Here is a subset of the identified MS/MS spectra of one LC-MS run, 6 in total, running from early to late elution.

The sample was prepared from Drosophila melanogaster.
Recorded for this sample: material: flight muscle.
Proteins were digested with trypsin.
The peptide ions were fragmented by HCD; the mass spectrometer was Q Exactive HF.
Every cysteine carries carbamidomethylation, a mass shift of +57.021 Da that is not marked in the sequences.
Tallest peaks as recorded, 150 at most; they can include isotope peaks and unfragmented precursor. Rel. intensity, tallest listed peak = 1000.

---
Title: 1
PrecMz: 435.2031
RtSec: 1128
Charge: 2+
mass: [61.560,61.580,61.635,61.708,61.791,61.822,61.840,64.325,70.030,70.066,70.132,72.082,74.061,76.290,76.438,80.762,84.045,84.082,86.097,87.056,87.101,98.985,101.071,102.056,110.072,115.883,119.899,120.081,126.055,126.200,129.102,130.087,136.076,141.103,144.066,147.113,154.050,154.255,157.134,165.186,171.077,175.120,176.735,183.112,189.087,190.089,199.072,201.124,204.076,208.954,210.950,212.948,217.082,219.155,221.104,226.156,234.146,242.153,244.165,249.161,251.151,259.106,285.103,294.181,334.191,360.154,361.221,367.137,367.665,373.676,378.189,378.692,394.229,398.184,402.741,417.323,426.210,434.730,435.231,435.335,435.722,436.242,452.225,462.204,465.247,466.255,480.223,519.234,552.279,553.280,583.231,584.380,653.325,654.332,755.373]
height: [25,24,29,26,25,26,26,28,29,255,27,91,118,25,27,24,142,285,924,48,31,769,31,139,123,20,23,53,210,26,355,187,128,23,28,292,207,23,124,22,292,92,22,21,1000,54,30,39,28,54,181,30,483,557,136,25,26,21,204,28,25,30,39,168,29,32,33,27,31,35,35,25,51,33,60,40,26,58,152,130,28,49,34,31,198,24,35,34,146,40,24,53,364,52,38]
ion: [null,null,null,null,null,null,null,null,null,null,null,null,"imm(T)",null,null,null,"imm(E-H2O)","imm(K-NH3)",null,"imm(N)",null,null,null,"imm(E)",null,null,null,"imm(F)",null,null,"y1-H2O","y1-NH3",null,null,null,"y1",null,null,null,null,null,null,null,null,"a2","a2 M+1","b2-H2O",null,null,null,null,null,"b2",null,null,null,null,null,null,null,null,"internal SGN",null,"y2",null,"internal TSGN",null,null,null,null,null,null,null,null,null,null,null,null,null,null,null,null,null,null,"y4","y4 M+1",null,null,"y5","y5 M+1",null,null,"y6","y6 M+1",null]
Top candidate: SETSGNFK (prob. 99%)

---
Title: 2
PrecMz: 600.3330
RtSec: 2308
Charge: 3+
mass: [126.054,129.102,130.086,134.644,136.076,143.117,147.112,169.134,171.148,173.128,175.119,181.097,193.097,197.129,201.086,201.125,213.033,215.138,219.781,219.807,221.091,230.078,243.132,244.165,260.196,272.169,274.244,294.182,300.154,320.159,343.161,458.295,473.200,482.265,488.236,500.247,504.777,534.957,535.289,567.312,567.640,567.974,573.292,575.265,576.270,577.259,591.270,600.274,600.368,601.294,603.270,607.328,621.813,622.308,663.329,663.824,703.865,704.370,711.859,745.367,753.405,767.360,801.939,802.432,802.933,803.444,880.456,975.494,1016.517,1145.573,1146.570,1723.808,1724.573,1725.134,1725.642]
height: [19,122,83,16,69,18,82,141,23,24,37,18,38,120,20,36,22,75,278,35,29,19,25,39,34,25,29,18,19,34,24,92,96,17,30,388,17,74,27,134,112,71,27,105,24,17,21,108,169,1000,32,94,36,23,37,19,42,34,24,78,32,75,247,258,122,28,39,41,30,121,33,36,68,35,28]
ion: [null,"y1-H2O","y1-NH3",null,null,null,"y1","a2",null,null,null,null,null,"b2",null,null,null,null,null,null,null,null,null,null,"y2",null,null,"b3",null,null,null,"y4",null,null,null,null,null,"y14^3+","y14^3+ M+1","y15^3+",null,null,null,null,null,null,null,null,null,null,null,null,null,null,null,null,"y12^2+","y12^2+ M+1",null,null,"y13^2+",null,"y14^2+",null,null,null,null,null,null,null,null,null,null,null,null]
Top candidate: VPPVSNRPHEVEPTIK (prob. 90%)

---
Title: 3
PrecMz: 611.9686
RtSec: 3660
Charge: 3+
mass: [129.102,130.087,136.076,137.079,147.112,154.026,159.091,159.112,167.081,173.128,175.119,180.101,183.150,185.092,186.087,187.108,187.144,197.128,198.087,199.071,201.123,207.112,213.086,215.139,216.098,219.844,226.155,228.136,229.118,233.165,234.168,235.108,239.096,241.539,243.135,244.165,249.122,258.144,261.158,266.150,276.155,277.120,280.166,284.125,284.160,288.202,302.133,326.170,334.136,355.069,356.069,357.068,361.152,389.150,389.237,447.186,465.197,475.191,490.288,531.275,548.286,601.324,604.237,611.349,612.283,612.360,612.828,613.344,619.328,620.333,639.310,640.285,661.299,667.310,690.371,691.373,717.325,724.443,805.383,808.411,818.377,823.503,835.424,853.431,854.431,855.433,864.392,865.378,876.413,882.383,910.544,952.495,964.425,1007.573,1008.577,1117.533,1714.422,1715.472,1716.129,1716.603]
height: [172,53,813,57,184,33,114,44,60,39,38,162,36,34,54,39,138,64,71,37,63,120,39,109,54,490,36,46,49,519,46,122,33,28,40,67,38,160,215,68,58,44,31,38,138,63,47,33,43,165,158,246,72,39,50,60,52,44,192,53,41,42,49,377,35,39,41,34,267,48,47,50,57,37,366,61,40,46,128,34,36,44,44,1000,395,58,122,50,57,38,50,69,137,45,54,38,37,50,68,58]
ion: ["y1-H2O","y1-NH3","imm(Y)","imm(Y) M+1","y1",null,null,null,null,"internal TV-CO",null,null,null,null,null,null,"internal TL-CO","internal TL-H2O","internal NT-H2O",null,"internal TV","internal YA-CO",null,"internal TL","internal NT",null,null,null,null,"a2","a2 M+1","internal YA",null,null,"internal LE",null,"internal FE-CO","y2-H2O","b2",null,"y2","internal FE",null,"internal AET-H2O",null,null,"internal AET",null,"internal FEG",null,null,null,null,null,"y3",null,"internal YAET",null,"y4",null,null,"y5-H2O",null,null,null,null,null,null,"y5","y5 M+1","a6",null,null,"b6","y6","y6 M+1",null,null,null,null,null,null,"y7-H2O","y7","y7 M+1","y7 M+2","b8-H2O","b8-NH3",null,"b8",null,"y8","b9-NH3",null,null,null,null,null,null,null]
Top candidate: LFEGGYNTVYAETLEK (prob. 99%)

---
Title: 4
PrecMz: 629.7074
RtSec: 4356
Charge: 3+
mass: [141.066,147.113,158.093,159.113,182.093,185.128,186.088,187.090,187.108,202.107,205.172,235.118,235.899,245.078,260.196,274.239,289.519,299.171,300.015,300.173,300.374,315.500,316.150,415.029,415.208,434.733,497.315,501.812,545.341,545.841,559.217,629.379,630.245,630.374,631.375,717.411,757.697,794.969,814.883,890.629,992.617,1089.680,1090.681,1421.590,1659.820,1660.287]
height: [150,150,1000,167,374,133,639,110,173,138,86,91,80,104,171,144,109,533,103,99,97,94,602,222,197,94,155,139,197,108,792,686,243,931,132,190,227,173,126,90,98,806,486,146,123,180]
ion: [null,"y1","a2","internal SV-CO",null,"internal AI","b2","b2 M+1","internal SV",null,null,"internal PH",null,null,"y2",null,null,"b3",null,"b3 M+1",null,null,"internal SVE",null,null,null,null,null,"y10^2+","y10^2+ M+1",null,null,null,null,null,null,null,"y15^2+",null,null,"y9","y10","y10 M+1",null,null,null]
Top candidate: NAISVEIAPHGLLQAILK (prob. 90%)

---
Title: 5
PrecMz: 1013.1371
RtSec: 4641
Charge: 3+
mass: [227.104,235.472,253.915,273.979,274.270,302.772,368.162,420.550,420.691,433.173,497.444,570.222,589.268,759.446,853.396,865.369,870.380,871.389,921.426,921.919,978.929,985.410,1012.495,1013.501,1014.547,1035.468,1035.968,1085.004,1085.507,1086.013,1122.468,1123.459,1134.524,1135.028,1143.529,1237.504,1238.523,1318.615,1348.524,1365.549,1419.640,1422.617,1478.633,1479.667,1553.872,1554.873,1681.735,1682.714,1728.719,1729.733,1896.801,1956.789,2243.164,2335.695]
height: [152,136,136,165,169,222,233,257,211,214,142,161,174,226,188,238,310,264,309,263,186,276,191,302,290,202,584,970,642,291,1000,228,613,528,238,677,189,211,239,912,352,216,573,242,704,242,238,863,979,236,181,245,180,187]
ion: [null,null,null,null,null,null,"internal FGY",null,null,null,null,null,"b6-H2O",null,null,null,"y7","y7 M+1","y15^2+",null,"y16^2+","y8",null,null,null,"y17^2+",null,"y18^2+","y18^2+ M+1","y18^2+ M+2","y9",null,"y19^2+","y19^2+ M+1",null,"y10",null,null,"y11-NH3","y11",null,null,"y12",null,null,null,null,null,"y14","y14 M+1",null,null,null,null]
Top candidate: TVSDFGYVVLDISYLQDHDSGEYVCR (prob. 90%)

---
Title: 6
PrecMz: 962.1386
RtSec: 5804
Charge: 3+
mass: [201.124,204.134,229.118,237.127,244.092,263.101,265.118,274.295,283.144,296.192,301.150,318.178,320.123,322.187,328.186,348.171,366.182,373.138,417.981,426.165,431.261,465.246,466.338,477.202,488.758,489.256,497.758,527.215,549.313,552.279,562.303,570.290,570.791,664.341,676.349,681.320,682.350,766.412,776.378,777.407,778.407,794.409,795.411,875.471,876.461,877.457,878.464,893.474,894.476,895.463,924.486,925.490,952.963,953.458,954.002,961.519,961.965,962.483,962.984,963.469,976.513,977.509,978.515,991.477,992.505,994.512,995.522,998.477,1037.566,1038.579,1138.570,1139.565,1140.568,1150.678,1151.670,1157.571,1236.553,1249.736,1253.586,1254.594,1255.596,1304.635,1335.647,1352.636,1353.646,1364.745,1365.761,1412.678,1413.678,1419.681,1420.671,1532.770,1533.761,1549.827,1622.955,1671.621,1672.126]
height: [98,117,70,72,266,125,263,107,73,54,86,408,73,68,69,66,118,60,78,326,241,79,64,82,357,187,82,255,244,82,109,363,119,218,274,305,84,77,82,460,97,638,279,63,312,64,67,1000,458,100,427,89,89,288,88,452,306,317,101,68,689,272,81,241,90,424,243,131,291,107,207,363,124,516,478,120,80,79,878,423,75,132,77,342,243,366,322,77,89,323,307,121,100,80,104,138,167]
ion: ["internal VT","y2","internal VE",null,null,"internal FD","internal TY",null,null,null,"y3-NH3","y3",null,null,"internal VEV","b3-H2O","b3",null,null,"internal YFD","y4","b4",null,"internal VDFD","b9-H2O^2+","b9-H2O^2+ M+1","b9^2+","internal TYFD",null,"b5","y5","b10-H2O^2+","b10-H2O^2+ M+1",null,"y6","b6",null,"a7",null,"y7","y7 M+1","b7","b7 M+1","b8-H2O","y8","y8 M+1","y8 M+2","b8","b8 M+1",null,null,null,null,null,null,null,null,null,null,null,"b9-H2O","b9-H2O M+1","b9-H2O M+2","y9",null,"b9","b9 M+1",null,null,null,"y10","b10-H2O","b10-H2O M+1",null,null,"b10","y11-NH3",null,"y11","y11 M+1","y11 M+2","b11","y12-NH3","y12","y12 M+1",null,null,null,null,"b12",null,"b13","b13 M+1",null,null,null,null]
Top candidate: HVEVSELVTYFDLVDFDVTNMLNGK (prob. 99%)
Probable co-eluting peptide: DQEGQDVLLFIDNIFR, 2+, precursor 961.49. Ions: b2 244.092, y2 322.187, b3 373.138, y4 549.313, y5 664.341, b9 998.477, y10 1249.736